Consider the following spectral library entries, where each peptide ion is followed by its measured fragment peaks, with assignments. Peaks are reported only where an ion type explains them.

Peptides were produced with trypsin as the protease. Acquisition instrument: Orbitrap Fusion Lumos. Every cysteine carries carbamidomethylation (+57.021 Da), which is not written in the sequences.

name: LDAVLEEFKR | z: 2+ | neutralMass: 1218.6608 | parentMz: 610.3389
| No. | MZ | Rel. Int. | assignment |
| ----- | ----- | ----- | ----- |
| 1 | 143.118 | 72 | internal AV-CO |
| 2 | 159.076 | 13 | internal DA-CO |
| 3 | 171.113 | 31 | internal AV |
| 4 | 175.119 | 127 | y1 |
| 5 | 185.165 | 14 | internal VL-CO |
| 6 | 187.071 | 24 | internal DA |
| 7 | 201.123 | 81 | a2 |
| 8 | 213.160 | 12 | internal VL |
| 9 | 229.118 | 319 | b2 |
| 10 | 243.133 | 15 | internal LE |
| 11 | 272.160 | 18 | a3 |
| 12 | 284.197 | 12 | internal AVL |
| 13 | 286.139 | 58 | internal DAV |
| 14 | 300.155 | 388 | b3 |
| 15 | 303.213 | 19 | y2 |
| 16 | 342.202 | 13 | internal VLE |
| 17 | 371.228 | 86 | a4 |
| 18 | 399.223 | 69 | b4 |
| 19 | 413.240 | 14 | internal AVLE |
| 20 | 433.257 | 11 | y3-NH3 |
| 21 | 450.281 | 67 | y3 |
| 22 | 562.296 | 11 | y4-NH3 |
| 23 | 579.324 | 164 | y4 |
| 24 | 690.350 | 38 | y5-H2O |
| 25 | 708.366 | 400 | y5 |
| 26 | 803.447 | 14 | y6-H2O |
| 27 | 804.427 | 33 | y6-NH3 |
| 28 | 821.450 | 999 | y6 |
| 29 | 920.518 | 284 | y7 |
| 30 | 974.525 | 12 | y8-NH3 |
| 31 | 991.555 | 354 | y8 |
| 32 | 1106.581 | 245 | y9 |
| 33 | 1219.668 | 157 | precursor |
Reliability: 99%

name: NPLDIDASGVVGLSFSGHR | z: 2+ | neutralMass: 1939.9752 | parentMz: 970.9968
| No. | MZ | Rel. Int. | assignment |
| ----- | ----- | ----- | ----- |
| 1 | 120.080 | 14 | F immonium |
| 2 | 158.091 | 19 | y1-NH3 |
| 3 | 175.119 | 191 | y1 |
| 4 | 183.149 | 69 | internal PL-CO |
| 5 | 184.108 | 122 | a2 |
| 6 | 195.076 | 65 | b2-NH3 |
| 7 | 201.123 | 57 | internal LS |
| 8 | 211.144 | 70 | internal PL |
| 9 | 212.102 | 220 | b2 |
| 10 | 229.118 | 57 | internal LD |
| 11 | 244.129 | 18 | internal SGV |
| 12 | 295.149 | 22 | y2-NH3 |
| 13 | 307.176 | 163 | b3-H2O |
| 14 | 308.159 | 378 | b3-NH3 |
| 15 | 312.179 | 36 | y2 |
| 16 | 325.186 | 273 | b3 |
| 17 | 326.170 | 490 | internal PLD |
| 18 | 344.147 | 31 | internal DID |
| 19 | 369.201 | 48 | y3 |
| 20 | 422.203 | 63 | b4-H2O |
| 21 | 423.186 | 272 | b4-NH3 |
| 22 | 439.257 | 61 | internal PLDI |
| 23 | 440.212 | 716 | b4 |
| 24 | 456.230 | 81 | y4 |
| 25 | 525.301 | 68 | a5 |
| 26 | 536.274 | 126 | b5-NH3 |
| 27 | 553.301 | 81 | b5 |
| 28 | 554.284 | 182 | internal PLDID |
| 29 | 603.300 | 125 | y5 |
| 30 | 625.321 | 27 | internal PLDIDA |
| 31 | 651.303 | 47 | b6-NH3 |
| 32 | 668.322 | 109 | b6 |
| 33 | 690.331 | 310 | y6 |
| 34 | 739.360 | 56 | b7 |
| 35 | 803.416 | 119 | y7 |
| 36 | 843.411 | 52 | y8-NH3 |
| 37 | 860.434 | 691 | y8 |
| 38 | 883.412 | 23 | b9 |
| 39 | 941.500 | 26 | y9-H2O |
| 40 | 959.503 | 777 | y9 |
| 41 | 1058.575 | 157 | y10 |
| 42 | 1115.595 | 665 | y11 |
| 43 | 1184.615 | 118 | y12-H2O |
| 44 | 1202.627 | 800 | y12 |
| 45 | 1256.645 | 44 | y13-NH3 |
| 46 | 1273.660 | 825 | y13 |
| 47 | 1388.688 | 999 | y14 |
| 48 | 1501.770 | 479 | y15 |
| 49 | 1616.796 | 457 | y16 |
Reliability: 99%